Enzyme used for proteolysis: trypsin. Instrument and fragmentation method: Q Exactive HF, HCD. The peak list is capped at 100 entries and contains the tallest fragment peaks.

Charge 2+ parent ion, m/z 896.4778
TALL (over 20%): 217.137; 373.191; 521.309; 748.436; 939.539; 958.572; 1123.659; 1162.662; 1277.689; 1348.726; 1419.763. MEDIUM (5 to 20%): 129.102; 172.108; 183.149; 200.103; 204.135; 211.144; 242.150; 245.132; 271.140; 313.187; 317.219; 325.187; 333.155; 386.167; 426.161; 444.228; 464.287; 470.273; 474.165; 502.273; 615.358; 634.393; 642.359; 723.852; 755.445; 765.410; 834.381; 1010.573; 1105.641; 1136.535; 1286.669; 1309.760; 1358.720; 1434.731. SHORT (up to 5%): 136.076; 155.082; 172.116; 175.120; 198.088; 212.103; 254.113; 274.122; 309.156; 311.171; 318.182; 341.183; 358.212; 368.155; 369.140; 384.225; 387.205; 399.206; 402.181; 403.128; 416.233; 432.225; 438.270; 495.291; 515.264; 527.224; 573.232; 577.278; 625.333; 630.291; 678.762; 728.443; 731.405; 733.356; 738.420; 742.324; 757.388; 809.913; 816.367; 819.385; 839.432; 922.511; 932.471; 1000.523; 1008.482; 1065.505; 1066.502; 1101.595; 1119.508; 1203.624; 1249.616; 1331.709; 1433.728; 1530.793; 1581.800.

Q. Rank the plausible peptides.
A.
  MLQAADGFPINLGFLGK (very strong)

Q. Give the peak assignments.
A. [(129.102, "y1-H2O"), (172.108, "int. QA-CO"), (183.149, "int. PI-CO"), (200.103, "int. QA"), (204.135, "y2"), (211.144, "int. PI"), (217.137, "a2"), (242.150, "int. LQ"), (245.132, "b2"), (271.140, "int. QAA"), (313.187, "int. LQA"), (317.219, "y3"), (318.182, "int. LGF"), (325.187, "int. PIN"), (358.212, "int. FPI"), (373.191, "b3"), (384.225, "int. LQAA"), (386.167, "int. QAAD"), (416.233, "a4"), (432.225, "int. NLGF"), (438.270, "int. PINL"), (444.228, "b4"), (464.287, "y4"), (495.291, "int. PINLG"), (515.264, "b5"), (521.309, "y5"), (630.291, "b6"), (634.393, "y6"), (642.359, "int. PINLGF"), (731.405, "y7-NH3"), (748.436, "y7"), (765.410, "y15-H2O++"), (816.367, "b8-H2O"), (834.381, "b8"), (958.572, "y9"), (1105.641, "y10"), (1162.662, "y11"), (1277.689, "y12"), (1331.709, "y13-NH3"), (1348.726, "y13"), (1419.763, "y14"), (1530.793, "y15-NH3")]